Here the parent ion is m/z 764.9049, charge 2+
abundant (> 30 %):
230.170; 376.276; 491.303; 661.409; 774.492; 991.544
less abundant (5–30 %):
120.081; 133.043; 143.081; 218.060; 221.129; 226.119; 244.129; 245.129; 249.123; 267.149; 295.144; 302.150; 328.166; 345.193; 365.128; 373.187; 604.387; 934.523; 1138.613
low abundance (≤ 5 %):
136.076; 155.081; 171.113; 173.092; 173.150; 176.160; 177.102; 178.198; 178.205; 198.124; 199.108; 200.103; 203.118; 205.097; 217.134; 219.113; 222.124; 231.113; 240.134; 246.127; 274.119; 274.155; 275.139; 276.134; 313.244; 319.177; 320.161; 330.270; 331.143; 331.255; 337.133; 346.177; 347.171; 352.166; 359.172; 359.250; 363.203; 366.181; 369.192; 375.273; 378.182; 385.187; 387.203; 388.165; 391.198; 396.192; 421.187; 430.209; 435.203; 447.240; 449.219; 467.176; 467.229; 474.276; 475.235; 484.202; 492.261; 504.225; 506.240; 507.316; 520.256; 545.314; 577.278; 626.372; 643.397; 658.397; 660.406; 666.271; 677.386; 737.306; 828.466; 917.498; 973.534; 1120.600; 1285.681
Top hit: AATFFGC[Carbamidomethyl]IGIDK[TMT6plex]
Conf.: almost certain
Modified residues: carbamidomethylation on C7 and a TMT 6/10/11-plex tag on K12 | Calculated mass: 1527.7958 Da | Intensity explained: 83% | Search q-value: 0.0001
Annotation: y4 at 661.409; y1 at 376.276; y7 at 991.544; y2 at 491.303; y5 at 774.492; intact tag at 230.170; b3-H2O at 226.119; immonium F at 120.081; y8 at 1138.613; b3 at 244.129; y3 at 604.387; y6 at 934.523; int. TF-CO at 221.129; b4-H2O at 373.187; int. FGC[Carbamidomethyl] at 365.128; int. FF-CO at 267.149; int. TF at 249.123; int. FF at 295.144; b2 at 143.081; int. ATF-H2O at 302.150; immonium C(cam) at 133.043; int. GC[Carbamidomethyl] at 218.060; int. FFG at 352.166; int. TFF-H2O at 378.182; int. TF-H2O at 231.113; int. GC[Carbamidomethyl]I at 331.143; y9 at 1285.681; int. TFF at 396.192; a4 at 363.203; b4 at 391.198; int. FG at 205.097; int. AT at 173.092; y4-H2O at 643.397; int. GC[Carbamidomethyl]IG at 388.165; int. AT-H2O at 155.081; b6-H2O at 577.278; b5-H2O at 520.256; int. ATF at 320.161; y7-H2O at 973.534; y1-NH3 at 359.250; int. IG at 171.113; y6-NH3 at 917.498; int. ATFF at 467.229; y2-NH3 at 474.276; b7-H2O at 737.306; int. FG-CO at 177.102; y8-H2O at 1120.600

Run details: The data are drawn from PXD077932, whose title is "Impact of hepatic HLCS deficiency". Source species: Mus musculus. Recorded for this sample: run type: fraction series; material: liver; genotype: Hlcs floxed; time: 24 h fasted; tmt mix: eGFP-injected control and iCre-injected Hlcs liver knockout; fraction: 6. Digest: trypsin. Fragmentation: HCD; instrument: Orbitrap Fusion Lumos.